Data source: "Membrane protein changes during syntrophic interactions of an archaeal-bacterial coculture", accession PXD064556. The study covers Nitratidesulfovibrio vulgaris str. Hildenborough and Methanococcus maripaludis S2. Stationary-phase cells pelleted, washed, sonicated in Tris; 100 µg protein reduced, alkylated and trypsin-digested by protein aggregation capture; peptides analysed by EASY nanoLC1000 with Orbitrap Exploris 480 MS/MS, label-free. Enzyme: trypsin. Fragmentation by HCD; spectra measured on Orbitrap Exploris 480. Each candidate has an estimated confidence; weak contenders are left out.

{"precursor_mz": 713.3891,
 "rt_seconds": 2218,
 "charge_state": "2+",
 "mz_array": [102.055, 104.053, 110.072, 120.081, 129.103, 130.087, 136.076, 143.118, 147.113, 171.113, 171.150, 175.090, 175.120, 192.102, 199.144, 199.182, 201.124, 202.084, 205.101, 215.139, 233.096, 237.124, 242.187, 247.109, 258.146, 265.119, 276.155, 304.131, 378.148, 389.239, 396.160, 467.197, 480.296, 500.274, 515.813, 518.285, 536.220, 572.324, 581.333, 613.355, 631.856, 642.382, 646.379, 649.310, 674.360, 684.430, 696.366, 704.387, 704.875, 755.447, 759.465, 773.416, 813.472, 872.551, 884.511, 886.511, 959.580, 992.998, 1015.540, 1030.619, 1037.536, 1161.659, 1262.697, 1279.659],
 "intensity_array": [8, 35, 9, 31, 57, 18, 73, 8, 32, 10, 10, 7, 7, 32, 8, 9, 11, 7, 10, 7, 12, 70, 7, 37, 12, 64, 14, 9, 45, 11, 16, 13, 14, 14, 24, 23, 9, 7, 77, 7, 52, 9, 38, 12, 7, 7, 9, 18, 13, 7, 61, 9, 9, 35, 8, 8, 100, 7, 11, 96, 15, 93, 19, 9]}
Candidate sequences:
  YTMASIIKELEK - confident
Modified residues: none; Calculated mass: 1424.7585 Da; Precursor error: +3.6 ppm; Explained intensity: 83%; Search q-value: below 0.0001; Protein's organism: Methanococcus maripaludis
Annotated peaks: 102.055 [immonium E]; 104.053 [immonium M]; 129.103 [y1-H2O]; 130.087 [y1-NH3]; 136.076 [immonium Y]; 147.113 [y1]; 201.124 [int SI]; 205.101 [int TM-CO]; 233.096 [int TM]; 237.124 [a2]; 242.187 [int IK]; 247.109 [b2-H2O]; 258.146 [y2-H2O]; 265.119 [b2]; 276.155 [y2]; 304.131 [int TMA]; 378.148 [b3-H2O]; 389.239 [y3]; 396.160 [b3]; 467.197 [b4]; 480.296 [y8++]; 500.274 [y4-H2O]; 515.813 [y9++]; 518.285 [y4]; 536.220 [b5-H2O]; 572.324 [y10-H2O++]; 581.333 [y10++]; 631.856 [y11++]; 646.379 [y5]; 704.387 [precursor-H2O++]; 704.875 [precursor-NH3++]; 759.465 [y6]; 872.551 [y7]; 959.580 [y8]; 1030.619 [y9]; 1037.536 [b9]; 1161.659 [y10]; 1262.697 [y11]; 1279.659 [b11]